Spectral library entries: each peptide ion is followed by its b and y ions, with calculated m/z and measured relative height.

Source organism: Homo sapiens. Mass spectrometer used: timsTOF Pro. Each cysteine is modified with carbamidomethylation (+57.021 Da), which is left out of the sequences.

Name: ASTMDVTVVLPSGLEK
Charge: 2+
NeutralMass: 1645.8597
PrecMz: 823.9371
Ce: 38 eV
peaks:
  - [446.2609, 100.0, "y(4)"]
  - [506.1915, 79.1, "b(5)"]
  - [605.2599, 76.4, "b(6)"]
  - [630.3457, 55.5, "y(6)"]
  - [743.4298, 80.0, "y(7)"]
  - [805.3760, 64.6, "b(8)"]
  - [842.4982, 68.2, "y(8)"]
  - [941.5666, 70.9, "y(9)"]
  - [1042.6143, 60.0, "y(10)"]
  - [1141.6827, 60.0, "y(11)"]

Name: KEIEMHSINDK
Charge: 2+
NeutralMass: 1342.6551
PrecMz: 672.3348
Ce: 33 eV
peaks:
  - [262.1397, 71.5, "y(2)"]
  - [376.1827, 74.8, "y(3)"]
  - [489.2667, 100.0, "y(4)"]
  - [500.2715, 80.5, "b(4)"]
  - [576.2988, 66.7, "y(5)"]
  - [713.3577, 57.7, "y(6)"]
  - [844.3982, 86.2, "y(7)"]
  - [968.4870, 60.2, "b(8)"]
  - [973.4407, 77.2, "y(8)"]
  - [1082.5299, 41.5, "b(9)"]
  - [1086.5248, 50.4, "y(9)"]
  - [1215.5674, 59.3, "y(10)"]

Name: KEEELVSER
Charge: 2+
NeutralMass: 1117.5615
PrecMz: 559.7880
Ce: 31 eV
peaks:
  - [391.1936, 95.6, "y(3)"]
  - [490.2620, 23.3, "y(4)"]
  - [603.3461, 66.7, "y(5)"]
  - [629.3141, 81.1, "b(5)"]
  - [728.3825, 73.3, "b(6)"]
  - [732.3887, 100.0, "y(6)"]
  - [861.4312, 51.1, "y(7)"]
  - [990.4738, 77.8, "y(8)"]

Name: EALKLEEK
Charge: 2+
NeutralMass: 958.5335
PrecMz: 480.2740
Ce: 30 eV
peaks:
  - [201.0870, 33.5, "b(2)"]
  - [276.1554, 44.4, "y(2)"]
  - [405.1980, 76.6, "y(3)"]
  - [442.2660, 15.7, "b(4)"]
  - [518.2820, 100.0, "y(4)"]
  - [555.3501, 38.3, "b(5)"]
  - [646.3770, 71.5, "y(5)"]
  - [684.3926, 11.4, "b(6)"]
  - [759.4611, 37.0, "y(6)"]
  - [830.4982, 11.4, "y(7)"]

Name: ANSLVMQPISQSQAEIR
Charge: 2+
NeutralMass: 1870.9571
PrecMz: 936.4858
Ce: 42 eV
peaks:
  - [273.1194, 60.4, "b(3)"]
  - [386.2034, 38.8, "b(4)"]
  - [485.2718, 15.7, "b(5)"]
  - [488.2827, 44.8, "y(4)"]
  - [616.3123, 51.5, "b(6)"]
  - [703.3734, 59.7, "y(6)"]
  - [744.3709, 58.9, "b(7)"]
  - [831.4319, 100.0, "y(7)"]
  - [918.4639, 65.7, "y(8)"]
  - [954.5077, 19.4, "b(9)"]
  - [1031.5480, 43.3, "y(9)"]
  - [1128.6007, 57.5, "y(10)"]
  - [1256.6304, 53.0, "b(12)"]
  - [1256.6593, 9.7, "y(11)"]
  - [1387.6998, 20.9, "y(12)"]

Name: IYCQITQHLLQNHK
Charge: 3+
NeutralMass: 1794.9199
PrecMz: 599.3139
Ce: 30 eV
peaks:
  - [398.2146, 90.7, "y(3)"]
  - [559.8069, 95.8, "y(9)²⁺"]
  - [639.3573, 83.1, "y(5)"]
  - [752.4413, 69.5, "y(6)"]
  - [760.3936, 100.0, "y(12)²⁺"]
  - [841.9252, 76.3, "y(13)²⁺"]
  - [889.5002, 56.8, "y(7)"]
  - [1231.6906, 70.4, "y(10)"]

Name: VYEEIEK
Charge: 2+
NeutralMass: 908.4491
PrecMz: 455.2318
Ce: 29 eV
peaks:
  - [276.1554, 85.3, "y(2)"]
  - [389.2395, 54.9, "y(3)"]
  - [392.1816, 90.2, "b(3)"]
  - [518.2820, 22.5, "y(4)"]
  - [647.3246, 100.0, "y(5)"]
  - [810.3880, 97.1, "y(6)"]

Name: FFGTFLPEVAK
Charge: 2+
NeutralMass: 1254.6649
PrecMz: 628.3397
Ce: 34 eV
peaks:
  - [295.1441, 65.8, "b(2)"]
  - [317.2183, 100.0, "y(3)"]
  - [446.2609, 35.9, "y(4)"]
  - [453.2133, 33.2, "b(4)"]
  - [543.3137, 97.3, "y(5)"]
  - [656.3978, 56.5, "y(6)"]
  - [803.4662, 33.2, "y(7)"]
  - [904.5139, 26.6, "y(8)"]
  - [961.5353, 71.2, "y(9)"]
  - [1108.6038, 29.9, "y(10)"]
  - [1109.5667, 44.0, "b(10)"]

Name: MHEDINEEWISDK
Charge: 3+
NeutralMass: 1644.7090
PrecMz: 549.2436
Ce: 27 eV
peaks:
  - [269.1067, 21.0, "b(2)"]
  - [349.1718, 37.9, "y(3)"]
  - [398.1493, 34.8, "b(3)"]
  - [462.2558, 16.9, "y(4)"]
  - [513.1762, 68.4, "b(4)"]
  - [592.7375, 53.9, "b(9)²⁺"]
  - [624.7908, 42.0, "y(10)²⁺"]
  - [626.2603, 34.2, "b(5)"]
  - [648.3351, 100.0, "y(5)"]
  - [740.3032, 30.4, "b(6)"]
  - [757.8416, 32.3, "y(12)²⁺"]
  - [777.3777, 78.1, "y(6)"]
  - [869.3458, 24.8, "b(7)"]
  - [906.4203, 50.1, "y(7)"]
  - [998.3884, 17.2, "b(8)"]

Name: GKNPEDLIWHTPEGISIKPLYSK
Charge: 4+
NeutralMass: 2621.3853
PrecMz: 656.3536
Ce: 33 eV
peaks:
  - [199.1077, 64.9, "y(3)²⁺"]
  - [304.1761, 86.8, "y(5)²⁺"]
  - [397.2082, 58.9, "y(3)"]
  - [397.2194, 42.4, "b(4)"]
  - [510.2922, 34.4, "y(4)"]
  - [553.3344, 100.0, "y(10)²⁺"]
  - [595.8013, 92.0, "b(10)²⁺"]
  - [607.3450, 78.8, "y(5)"]
  - [641.2889, 79.5, "b(6)"]
  - [646.3251, 98.7, "b(11)²⁺"]
  - [666.3821, 51.0, "y(12)²⁺"]
  - [735.4399, 49.7, "y(6)"]
  - [754.3730, 69.5, "b(7)"]
  - [785.4354, 6.0, "y(14)²⁺"]
  - [844.4255, 47.0, "b(15)²⁺"]
  - [848.5240, 60.9, "y(7)"]
  - [867.4570, 49.0, "b(8)"]
  - [878.4750, 68.2, "y(15)²⁺"]
  - [935.0171, 68.2, "y(16)²⁺"]
  - [935.5560, 55.6, "y(8)"]
  - [991.5591, 49.0, "y(17)²⁺"]
  - [1048.6401, 44.4, "y(9)"]
  - [1105.6616, 12.6, "y(10)"]
  - [1331.7570, 58.9, "y(12)"]
  - [1432.8046, 57.6, "y(13)"]